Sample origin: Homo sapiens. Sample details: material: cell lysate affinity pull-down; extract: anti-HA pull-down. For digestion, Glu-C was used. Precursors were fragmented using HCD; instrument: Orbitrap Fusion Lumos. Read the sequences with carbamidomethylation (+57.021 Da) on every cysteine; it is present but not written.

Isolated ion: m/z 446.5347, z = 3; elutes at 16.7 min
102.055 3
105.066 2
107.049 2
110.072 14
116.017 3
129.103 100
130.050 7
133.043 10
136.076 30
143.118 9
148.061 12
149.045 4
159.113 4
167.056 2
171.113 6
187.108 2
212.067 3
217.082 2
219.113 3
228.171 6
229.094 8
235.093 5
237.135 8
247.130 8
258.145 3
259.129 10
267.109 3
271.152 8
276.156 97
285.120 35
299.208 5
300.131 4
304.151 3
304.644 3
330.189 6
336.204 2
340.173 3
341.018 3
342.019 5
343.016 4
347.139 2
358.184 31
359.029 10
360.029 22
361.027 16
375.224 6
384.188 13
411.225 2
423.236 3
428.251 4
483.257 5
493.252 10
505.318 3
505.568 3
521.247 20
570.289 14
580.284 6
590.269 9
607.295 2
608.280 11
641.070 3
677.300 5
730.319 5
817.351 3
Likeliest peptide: RNSYSCSVVHE
Assignment confidence: 0.99
Other possibilities: none in contention
Elemental formula: C54H84N18O20S | Calculated monoisotopic mass: 1336.5830 Da | Error: -0.5 ppm | Cleavages seen: 9 of 10 | Observed mass: 1336.582 Da
Matched peaks:
  148.061 y1
  285.120 y2
  384.188 y3
  483.257 y4
  570.289 y5
  730.319 y6
  817.351 y7
  271.152 b2
  358.184 b3
  521.247 b4
  608.280 b5
  304.644 b5^2+
  130.050 y1-H2O
  267.109 y2-H2O
  340.173 b3-H2O
  590.269 b5-H2O
  330.189 a3
  493.252 a4
  580.284 a5
  336.204 internal VVH
  347.139 internal CSV
  423.236 internal SVVH
  102.055 imm E
  110.072 imm H
  133.043 imm C(cam)
  136.076 imm Y